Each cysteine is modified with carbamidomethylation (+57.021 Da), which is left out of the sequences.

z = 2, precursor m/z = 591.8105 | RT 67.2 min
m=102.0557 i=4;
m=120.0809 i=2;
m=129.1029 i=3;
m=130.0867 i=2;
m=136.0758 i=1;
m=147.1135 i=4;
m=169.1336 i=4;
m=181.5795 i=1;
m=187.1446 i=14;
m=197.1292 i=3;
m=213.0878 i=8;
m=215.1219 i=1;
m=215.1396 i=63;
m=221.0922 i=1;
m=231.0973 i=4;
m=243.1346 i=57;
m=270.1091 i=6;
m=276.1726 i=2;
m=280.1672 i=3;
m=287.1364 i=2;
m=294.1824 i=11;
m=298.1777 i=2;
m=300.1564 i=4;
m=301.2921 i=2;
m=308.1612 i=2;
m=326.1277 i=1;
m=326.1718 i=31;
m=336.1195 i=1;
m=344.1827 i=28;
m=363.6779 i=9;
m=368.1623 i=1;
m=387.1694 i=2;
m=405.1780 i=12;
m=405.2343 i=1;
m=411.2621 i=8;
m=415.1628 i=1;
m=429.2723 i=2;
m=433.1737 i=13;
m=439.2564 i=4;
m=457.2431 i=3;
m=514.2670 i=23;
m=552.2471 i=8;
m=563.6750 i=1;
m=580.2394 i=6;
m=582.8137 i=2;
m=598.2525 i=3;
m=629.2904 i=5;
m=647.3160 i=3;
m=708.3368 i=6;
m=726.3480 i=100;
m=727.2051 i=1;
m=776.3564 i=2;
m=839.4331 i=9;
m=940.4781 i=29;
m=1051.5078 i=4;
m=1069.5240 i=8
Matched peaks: 147.1135 = y1, 294.1824 = y2, 457.2431 = y3, 514.2670 = y4, 629.2904 = y5, 726.3480 = y6, 363.6779 = y6^2, 839.4331 = y7, 940.4781 = y8, 1069.5240 = y9, 243.1346 = b2, 344.1827 = b3, 129.1029 = y1-H2O, 130.0867 = y1-NH3, 276.1726 = y2-H2O, 1051.5078 = y9-H2O, 326.1718 = b3-H2O, 439.2564 = b4-H2O, 215.1396 = a2, 213.0878 = internal PN[+0.9840], 221.0922 = internal GY, 231.0973 = internal ET, 270.1091 = internal PN[+0.9840]G, 336.1195 = internal N[+0.9840]GY, 368.1623 = internal GYF, 433.1737 = internal PN[+0.9840]GY, 580.2394 = internal PN[+0.9840]GYF, 102.0557 = immonium E, 120.0809 = immonium F, 136.0758 = immonium Y
Assignment: IETIPN[+0.9840]GYFK
Reliability: confident, 99%
Runners-up: none
PTMs: deamidation on N6
Molecular formula: C56H83N11O17
Monoisotopic mass: 1181.5968 Da
Protein match: Prolargin (PRELP, P51888)
Location: 254-263
Protein's organism: Homo sapiens
Measured neutral mass: 1181.606 Da
Order not shown by the fragments: none

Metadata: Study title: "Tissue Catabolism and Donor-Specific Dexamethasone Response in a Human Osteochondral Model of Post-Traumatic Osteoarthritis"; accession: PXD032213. In terms of species, the sample is from Homo sapiens. Experimental condition: material: articular cartilage; clinical group: normal (Collins grade 0-1); treatment: no treatment; time: 21 days culture; medium: low-glucose phenol red-free DMEM. Digestion was done with trypsin. MS/MS on Q Exactive HF-X, fragmentation by HCD.